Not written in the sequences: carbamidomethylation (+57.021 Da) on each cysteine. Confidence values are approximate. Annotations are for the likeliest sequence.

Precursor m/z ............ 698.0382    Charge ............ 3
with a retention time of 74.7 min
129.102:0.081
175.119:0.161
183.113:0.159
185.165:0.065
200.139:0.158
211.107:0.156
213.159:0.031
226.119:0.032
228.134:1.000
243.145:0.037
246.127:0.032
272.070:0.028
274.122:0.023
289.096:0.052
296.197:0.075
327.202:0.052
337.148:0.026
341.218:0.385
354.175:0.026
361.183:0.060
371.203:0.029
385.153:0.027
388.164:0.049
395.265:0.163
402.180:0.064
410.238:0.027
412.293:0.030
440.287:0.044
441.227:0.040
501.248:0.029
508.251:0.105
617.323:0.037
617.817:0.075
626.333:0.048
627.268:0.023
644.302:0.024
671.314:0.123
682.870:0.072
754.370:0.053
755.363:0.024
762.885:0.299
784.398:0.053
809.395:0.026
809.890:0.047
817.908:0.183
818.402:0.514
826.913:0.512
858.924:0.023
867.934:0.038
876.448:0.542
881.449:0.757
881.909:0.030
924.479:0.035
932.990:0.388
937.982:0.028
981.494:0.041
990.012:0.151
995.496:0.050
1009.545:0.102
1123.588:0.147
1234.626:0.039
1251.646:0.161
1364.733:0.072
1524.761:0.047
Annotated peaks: 175.119 (y1) | 361.183 (y3) | 508.251 (y4) | 671.314 (y5) | 784.398 (y6) | 881.449 (y7) | 441.227 (y7^2) | 1009.545 (y8) | 1123.588 (y9) | 1251.646 (y10) | 626.333 (y10^2) | 1364.733 (y11) | 682.870 (y11^2) | 1524.761 (y12) | 762.885 (y12^2) | 826.913 (y13^2) | 876.448 (y14^2) | 932.990 (y15^2) | 990.012 (y16^2) | 228.134 (b2) | 341.218 (b3) | 440.287 (b4) | 1234.626 (y10-17) | 617.323 (y10-18^2) | 617.817 (y10-17^2) | 754.370 (y12-17^2) | 817.908 (y13-18^2) | 818.402 (y13-17^2) | 867.934 (y14-17^2) | 924.479 (y15-17^2) | 981.494 (y16-17^2) | 211.107 (b2-17) | 200.139 (a2) | 412.293 (a4) | 185.165 (internal-LV-28) | 213.159 (internal-LV) | 243.145 (internal-NK) | 246.127 (internal-CI-28) | 274.122 (internal-CI) | 289.096 (internal-QC) | 327.202 (internal-NLV) | 371.203 (internal-QNK) | 388.164 (internal-VQC) | 402.180 (internal-QCI) | 501.248 (internal-LVQC)
ID: LNLVQCIQNKPLYFADR
Certainty: very high
Calculated monoisotopic mass: 2091.0935 Da; Cleavages seen: 15 of 16; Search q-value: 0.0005; Taxon: Rattus norvegicus; Measured neutral mass: 2091.093 Da; Order not fixed by the main ion series: A15-D16

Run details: Sample origin: Rattus norvegicus. Conditions of this sample: material: decellularized polycaprolactone fiber reinforced biotube. The proteins underwent trypsin digestion. Fragmentation was carried out by HCD, with Orbitrap Fusion as the instrument.